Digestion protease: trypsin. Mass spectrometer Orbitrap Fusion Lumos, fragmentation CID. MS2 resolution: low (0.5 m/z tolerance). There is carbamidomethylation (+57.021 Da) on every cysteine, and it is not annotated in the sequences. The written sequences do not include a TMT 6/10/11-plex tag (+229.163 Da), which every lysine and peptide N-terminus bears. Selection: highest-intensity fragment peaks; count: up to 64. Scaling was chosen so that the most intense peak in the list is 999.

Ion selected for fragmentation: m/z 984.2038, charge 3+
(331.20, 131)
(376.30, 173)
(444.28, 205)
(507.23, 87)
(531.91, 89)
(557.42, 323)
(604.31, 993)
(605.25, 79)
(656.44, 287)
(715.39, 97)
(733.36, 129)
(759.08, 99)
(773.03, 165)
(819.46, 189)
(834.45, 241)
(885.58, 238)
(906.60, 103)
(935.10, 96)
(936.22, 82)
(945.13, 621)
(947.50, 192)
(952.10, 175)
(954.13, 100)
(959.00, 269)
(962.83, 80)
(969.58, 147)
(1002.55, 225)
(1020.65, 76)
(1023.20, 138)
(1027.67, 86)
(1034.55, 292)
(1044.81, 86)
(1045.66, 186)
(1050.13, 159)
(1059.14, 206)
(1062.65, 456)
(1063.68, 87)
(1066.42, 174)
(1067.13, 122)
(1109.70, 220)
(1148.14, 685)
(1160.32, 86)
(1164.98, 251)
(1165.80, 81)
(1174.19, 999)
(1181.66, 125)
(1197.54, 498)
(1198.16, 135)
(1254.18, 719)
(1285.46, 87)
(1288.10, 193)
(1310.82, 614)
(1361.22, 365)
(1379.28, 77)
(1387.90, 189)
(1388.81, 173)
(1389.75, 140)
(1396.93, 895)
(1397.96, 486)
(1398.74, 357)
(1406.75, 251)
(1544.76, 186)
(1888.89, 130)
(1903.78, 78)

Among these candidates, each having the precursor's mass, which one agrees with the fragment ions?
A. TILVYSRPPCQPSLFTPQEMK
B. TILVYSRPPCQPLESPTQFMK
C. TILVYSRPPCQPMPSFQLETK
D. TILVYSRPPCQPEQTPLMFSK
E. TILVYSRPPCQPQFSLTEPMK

E, that is, TILVYSRPPCQPQFSLTEPMK. b and y ions matched in the spectrum: 25 for A, 24 for B, 22 for C, 22 for D and 34 for E.

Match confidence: 99%
Assignments:
* 331.20 = b1
* 376.30 = y1
* 444.28 = b2
* 507.23 = y2
* 531.91 = b7^2
* 557.42 = b3
* 604.31 = y3
* 605.25 = y3 iso1
* 656.44 = b4
* 715.39 = y4-H2O
* 733.36 = y4
* 759.08 = y11-H2O^2
* 773.03 = b11^2
* 819.46 = b5
* 834.45 = y5
* 885.58 = b13^2
* 906.60 = b6
* 945.13 = y14^2
* 947.50 = y6
* 959.00 = b14^2
* 1002.55 = b15^2
* 1023.20 = y15^2
* 1034.55 = y7
* 1045.66 = b7-NH3
* 1050.13 = b16-H2O^2
* 1059.14 = b16^2
* 1062.65 = b7
* 1063.68 = b7 iso1
* 1066.42 = y16^2
* 1109.70 = b17^2
* 1148.14 = y17^2
* 1174.19 = b18^2
* 1181.66 = y8
* 1197.54 = y18^2
* 1254.18 = y19^2
* 1288.10 = b20^2
* 1310.82 = y20^2
* 1406.75 = y10
* 1544.76 = b11
* 1888.89 = y14